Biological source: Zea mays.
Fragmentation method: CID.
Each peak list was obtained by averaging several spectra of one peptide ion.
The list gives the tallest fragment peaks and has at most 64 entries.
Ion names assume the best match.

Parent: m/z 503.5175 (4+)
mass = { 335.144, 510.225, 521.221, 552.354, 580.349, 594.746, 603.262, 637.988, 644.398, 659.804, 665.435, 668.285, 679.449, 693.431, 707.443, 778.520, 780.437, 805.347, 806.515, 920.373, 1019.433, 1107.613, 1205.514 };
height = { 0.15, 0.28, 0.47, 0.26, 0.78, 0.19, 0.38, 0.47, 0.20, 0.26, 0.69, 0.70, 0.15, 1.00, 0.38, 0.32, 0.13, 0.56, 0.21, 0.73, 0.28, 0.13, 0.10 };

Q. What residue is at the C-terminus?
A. R (arginine).

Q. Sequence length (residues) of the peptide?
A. 16 amino acid residues.

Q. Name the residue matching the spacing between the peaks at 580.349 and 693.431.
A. The separation is 113.082, consistent with leucine or isoleucine (L/I) at residue mass 113.084.

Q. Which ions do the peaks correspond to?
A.
335.14: y_2
510.23: y_7 2+
521.22: y_3
552.35: a_6
580.35: b_6
594.75: y_8-NH3 2+
603.26: y_8 2+
637.99: y_15 3+
659.80: y_9 2+
665.44: a_7
668.29: y_4
693.43: b_7
778.52: a_8
805.35: y_5
806.52: b_8
920.37: y_6
1019.43: y_7
1205.51: y_8

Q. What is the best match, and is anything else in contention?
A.
- VLRPGGLLWVDHFWC[Carbamidomethyl]R, very strong

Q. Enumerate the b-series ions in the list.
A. b6, b7 and b8.

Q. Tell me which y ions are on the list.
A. y2, y3, y4, y5, y6, y7, y8, y9 and y15.

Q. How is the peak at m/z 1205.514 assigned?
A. The signal at m/z 1205.514 corresponds to y_8, namely the last 8 residues (WVDHFWCR), charge 1+.